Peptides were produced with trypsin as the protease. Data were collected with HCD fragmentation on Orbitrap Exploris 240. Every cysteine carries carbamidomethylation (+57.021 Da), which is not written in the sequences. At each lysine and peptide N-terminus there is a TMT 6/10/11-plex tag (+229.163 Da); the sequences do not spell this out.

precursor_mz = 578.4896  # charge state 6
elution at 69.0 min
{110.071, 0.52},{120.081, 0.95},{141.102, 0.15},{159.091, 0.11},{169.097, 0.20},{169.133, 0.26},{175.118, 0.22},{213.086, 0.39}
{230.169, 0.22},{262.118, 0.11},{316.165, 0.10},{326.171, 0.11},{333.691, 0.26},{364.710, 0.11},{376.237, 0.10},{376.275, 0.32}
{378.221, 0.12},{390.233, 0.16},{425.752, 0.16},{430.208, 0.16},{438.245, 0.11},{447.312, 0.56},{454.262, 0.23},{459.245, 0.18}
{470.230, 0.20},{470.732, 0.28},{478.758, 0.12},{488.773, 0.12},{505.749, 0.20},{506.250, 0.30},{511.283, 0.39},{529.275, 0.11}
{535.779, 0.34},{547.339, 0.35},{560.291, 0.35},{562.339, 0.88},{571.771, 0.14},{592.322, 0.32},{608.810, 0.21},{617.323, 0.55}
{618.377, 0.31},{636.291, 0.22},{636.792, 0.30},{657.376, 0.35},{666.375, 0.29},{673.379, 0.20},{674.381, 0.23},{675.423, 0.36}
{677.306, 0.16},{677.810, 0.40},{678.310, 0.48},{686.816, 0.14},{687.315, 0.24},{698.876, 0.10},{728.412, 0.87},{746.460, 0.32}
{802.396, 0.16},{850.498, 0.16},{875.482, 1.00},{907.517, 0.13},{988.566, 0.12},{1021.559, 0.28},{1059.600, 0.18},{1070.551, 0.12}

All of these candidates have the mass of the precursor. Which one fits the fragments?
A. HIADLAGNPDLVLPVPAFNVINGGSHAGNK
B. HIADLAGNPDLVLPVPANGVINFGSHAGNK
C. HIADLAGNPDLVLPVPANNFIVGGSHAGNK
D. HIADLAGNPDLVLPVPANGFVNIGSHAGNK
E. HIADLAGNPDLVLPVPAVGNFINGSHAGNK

Pick A, HIADLAGNPDLVLPVPAFNVINGGSHAGNK. Match counts for b and y ions: 20 for A, 15 for B, 16 for C, 15 for D and 15 for E.

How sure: almost certain, 99%
Explained peaks:
376.275  y1
547.339  y3
618.377  y4
378.221  y5++
478.758  y8++
1070.551  y9
535.779  y9++
592.322  y10++
698.876  y12++
674.381  y18+++
666.375  b4
333.691  b4++
390.233  b5++
850.498  b6
425.752  b6++
907.517  b7
454.262  b7++
1021.559  b8
511.283  b8++
617.323  b10++
608.810  b10-NH3++
316.165  int PAF
326.171  int PDL
430.208  int PAFN
529.275  int PAFNV
110.071  imm. H
120.081  imm. F
230.169  whole tag
Probable second peptide in the scan: PSQMEHAMETMMLTFHR, 4+, precursor 577.27. Ions: y1 175.118, y3 459.245, y4 560.291, y5 673.379, b5 802.396